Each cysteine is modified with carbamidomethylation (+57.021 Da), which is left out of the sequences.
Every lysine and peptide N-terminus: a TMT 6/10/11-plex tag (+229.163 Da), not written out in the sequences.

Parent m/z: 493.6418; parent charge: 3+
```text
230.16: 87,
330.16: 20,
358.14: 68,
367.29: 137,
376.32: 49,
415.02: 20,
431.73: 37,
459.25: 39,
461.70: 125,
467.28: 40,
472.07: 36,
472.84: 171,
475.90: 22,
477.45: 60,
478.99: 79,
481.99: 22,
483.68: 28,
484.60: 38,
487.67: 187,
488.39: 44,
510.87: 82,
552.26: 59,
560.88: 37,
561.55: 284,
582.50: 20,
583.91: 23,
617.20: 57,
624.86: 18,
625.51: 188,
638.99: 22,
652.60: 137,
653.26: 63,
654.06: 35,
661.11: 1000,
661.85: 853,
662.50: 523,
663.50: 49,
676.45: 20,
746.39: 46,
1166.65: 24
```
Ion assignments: 230.16 (b2++); 330.16 (a1+); 358.14 (b1+); 367.29 (y2++); 376.32 (y1+); 431.73 (y3++); 459.25 (b2+); 467.28 (y4++); 487.67 (precursor-H2O+++); 510.87 (y5++); 561.55 (y6++); 617.20 (b4+); 746.39 (b5+)
Best candidate: QTSAEKK (confident)
Modified residues: only the fixed ones; Elemental formula: C56[13C]12H118N13[15N]3O19; Calculated monoisotopic mass: 1477.9073 Da; Explained intensity: 23%; From protein: Cytoplasmic dynein 1 heavy chain 1 (Dync1h1, P38650); Location: 4593-4599; Order not fixed by the main ion series: none

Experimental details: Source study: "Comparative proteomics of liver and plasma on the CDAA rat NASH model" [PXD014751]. The sample comes from Rattus norvegicus. Sample details: strain: Han Wistar (RjHan:WI); time: 12 weeks on diet; diet: CDAA and CSAA animals mixed in one TMT plex. Proteolysis: trypsin. Fragmentation by CID; spectra measured on Orbitrap Fusion Lumos. Fragment tolerance: 0.5 m/z.